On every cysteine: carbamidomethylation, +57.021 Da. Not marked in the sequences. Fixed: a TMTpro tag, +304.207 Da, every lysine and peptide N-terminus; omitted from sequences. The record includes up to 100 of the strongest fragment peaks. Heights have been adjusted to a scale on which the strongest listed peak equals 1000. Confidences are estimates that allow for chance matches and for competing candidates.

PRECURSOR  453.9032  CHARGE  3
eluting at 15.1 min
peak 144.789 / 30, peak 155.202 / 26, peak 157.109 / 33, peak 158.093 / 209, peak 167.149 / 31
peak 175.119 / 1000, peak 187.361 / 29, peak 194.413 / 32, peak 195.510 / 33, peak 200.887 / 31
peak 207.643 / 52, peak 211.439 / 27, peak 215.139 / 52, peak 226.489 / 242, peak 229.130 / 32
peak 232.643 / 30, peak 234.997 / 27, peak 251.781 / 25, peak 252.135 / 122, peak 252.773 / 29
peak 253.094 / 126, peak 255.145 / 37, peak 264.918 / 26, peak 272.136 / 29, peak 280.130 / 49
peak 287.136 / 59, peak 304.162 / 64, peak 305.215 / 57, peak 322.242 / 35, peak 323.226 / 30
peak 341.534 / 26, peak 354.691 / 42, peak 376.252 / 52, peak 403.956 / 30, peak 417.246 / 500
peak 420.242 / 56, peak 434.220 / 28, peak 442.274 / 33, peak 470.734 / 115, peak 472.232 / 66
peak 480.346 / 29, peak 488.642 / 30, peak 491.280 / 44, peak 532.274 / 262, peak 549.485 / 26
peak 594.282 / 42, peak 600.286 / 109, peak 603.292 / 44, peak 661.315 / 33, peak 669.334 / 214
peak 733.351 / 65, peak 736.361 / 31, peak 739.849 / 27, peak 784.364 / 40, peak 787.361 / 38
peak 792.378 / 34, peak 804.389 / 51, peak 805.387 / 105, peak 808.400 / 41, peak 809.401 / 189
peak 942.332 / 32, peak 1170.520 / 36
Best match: DRDHDLER
ID confidence: 0.99
Modifications: only the fixed ones
Molecular formula: C49[13C]7H91N17[15N]2O20
Theoretical neutral mass: 1358.6863 Da
Explained intensity: 56%
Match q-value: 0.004
Observed mass: 1358.688 Da
Order not shown by the fragments: none
Fragment matches: 175.119 [y1]; 417.246 [y3]; 532.274 [y4]; 669.334 [y5]; 158.093 [y1-NH3]; 253.094 [int(DH)]; 470.734 [y7++]; 472.232 [b5++]; 304.162 [y2]; 287.136 [y2-NH3]; 305.215 [whole tag]; 420.242 [b1]; 784.364 [y6]; 157.109 [y1-H2O]; 272.136 [int(RD)]

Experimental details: Origin (species): Rattus norvegicus. The sample: material: whole brain. The sample was digested using trypsin. Instrument = Orbitrap Fusion; fragmentation = HCD.